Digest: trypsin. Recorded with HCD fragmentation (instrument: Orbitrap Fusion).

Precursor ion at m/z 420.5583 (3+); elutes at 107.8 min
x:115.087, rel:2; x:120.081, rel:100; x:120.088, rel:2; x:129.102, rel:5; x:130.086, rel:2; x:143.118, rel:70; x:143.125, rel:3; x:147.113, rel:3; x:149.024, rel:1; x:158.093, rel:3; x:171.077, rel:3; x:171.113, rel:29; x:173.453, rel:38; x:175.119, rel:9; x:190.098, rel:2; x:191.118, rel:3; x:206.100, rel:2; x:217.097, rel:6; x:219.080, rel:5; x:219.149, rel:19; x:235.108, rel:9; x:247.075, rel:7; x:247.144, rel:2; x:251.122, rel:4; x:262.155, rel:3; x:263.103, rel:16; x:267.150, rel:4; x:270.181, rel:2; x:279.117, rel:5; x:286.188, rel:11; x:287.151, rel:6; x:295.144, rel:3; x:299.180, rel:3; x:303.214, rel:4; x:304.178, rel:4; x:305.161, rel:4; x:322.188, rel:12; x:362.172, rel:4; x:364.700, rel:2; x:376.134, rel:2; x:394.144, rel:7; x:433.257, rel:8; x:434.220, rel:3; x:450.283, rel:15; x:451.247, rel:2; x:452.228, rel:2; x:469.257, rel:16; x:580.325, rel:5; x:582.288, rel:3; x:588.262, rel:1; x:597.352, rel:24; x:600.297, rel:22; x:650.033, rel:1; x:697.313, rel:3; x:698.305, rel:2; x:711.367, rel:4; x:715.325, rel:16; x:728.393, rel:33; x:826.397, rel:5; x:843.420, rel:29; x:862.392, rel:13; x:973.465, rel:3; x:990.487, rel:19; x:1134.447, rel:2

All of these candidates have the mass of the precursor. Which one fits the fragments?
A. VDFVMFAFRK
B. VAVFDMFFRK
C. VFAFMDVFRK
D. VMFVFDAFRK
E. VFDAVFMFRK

The answer is B. The b and y ions that match come to 4 for A, 11 for B, 4 for C, 3 for D and 7 for E.

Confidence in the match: confident
Fragment matches: imm. F (120.081) | y1-H2O (129.102) | y1-NH3 (130.086) | a2 (143.118) | y1 (147.113) | b2 (171.113) | int. DM-CO (219.080) | int. VF-CO (219.149) | int. FD-CO (235.108) | int. DM (247.075) | int. VF (247.144) | int. MF-CO (251.122) | int. FD (263.103) | int. FF-CO (267.150) | b3 (270.181) | int. MF (279.117) | y2-NH3 (286.188) | int. FF (295.144) | y4(2+) (299.180) | y2 (303.214) | int. FR (304.178) | int. VFD (362.172) | y5(2+) (364.700) | int. FDM (394.144) | y3-NH3 (433.257) | y3 (450.283) | int. FFR (451.247) | y4-NH3 (580.325) | int. MFFR (582.288) | y4 (597.352) | y5-NH3 (711.367) | y5 (728.393) | y6-NH3 (826.397) | y6 (843.420) | y7-NH3 (973.465) | y7 (990.487)